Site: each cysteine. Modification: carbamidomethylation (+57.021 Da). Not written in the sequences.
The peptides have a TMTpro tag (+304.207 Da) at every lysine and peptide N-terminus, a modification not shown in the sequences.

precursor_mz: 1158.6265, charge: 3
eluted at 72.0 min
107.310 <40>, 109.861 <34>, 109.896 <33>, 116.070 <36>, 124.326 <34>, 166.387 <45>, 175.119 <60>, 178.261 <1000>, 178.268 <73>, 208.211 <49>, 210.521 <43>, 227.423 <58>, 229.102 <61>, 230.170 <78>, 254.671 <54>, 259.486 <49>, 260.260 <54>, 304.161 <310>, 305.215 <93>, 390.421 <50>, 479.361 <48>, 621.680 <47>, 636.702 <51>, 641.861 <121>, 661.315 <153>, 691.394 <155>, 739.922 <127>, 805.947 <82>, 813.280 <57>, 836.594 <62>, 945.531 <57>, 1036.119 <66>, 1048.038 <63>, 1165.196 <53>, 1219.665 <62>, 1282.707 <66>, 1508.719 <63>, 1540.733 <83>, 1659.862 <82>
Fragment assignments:
y1 +R 175.119
y2 +E 304.161
y5 +LED 661.315
b6 1282.707
b6²⁺ 641.861
b7²⁺ +V 691.394
b8²⁺ +P 739.922
intact tag 305.215
Match: VKDTDDVPMILVGNKCDLEDER
Reliability: very likely, 90%
Other possibilities: n/a
Elemental formula: C130[13C]21H252N32[15N]6O49S2; Intensity explained: 29%; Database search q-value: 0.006; Protein: Ras-related protein Rap-1b (Rap1b, Q99JI6); Neutral mass: 3472.858 Da

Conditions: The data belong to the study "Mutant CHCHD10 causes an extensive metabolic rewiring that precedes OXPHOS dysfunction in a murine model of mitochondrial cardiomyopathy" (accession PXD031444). Derived from Mus musculus. Experimental condition: material: heart. Digest: trypsin. MS instrument: Orbitrap Fusion Lumos | fragmentation: HCD.